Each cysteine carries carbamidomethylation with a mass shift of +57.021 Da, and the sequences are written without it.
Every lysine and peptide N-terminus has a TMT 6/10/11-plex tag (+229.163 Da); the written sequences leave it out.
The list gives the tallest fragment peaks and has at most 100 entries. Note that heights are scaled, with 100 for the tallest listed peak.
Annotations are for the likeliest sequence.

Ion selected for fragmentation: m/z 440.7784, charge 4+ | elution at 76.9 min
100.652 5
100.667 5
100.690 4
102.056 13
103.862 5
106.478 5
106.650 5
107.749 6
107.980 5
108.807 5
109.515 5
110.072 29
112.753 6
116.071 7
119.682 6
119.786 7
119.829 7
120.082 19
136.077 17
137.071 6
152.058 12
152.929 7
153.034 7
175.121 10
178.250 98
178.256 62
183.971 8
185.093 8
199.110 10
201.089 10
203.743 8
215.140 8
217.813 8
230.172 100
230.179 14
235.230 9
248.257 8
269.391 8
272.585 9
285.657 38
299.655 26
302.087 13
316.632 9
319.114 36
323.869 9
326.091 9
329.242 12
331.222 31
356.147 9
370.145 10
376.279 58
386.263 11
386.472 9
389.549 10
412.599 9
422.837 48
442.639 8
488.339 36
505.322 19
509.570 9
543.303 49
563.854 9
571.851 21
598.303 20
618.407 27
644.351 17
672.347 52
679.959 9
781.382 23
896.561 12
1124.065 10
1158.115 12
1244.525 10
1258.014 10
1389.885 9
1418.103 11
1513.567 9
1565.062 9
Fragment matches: 376.279 y1, 505.322 y2, 618.407 y3, 488.339 y4^2, 331.222 b1, 543.303 b3, 672.347 b4, 571.851 b6^2, 644.351 a4, 102.056 imm(E), 230.172 whole tag
Proposed peptide: TPDEIKLEK
ID confidence: near certain
Other candidates: none found
PTMs: only the fixed ones
Elemental formula: C71[13C]12H141N14[15N]3O23
Matched intensity: 32%
From protein: Rhodanese domain protein (Dhaf_1513, B8FP40)
Position in protein: 93-101
Species: Desulfitobacterium hafniense
Precursor neutral mass: 1759.084 Da
Order not shown by the fragments: P2-D3

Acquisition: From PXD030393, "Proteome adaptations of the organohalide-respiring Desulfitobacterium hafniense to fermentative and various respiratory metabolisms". The sample under study is from Desulfitobacterium hafniense DCB-2. Recorded for this sample: strain: DCB-2; material: cells; extract: OFF-Gel peptide fraction; fraction: 03. Enzyme used for proteolysis: trypsin. Instrument used: Orbitrap Fusion Lumos. Fragmentation used: HCD.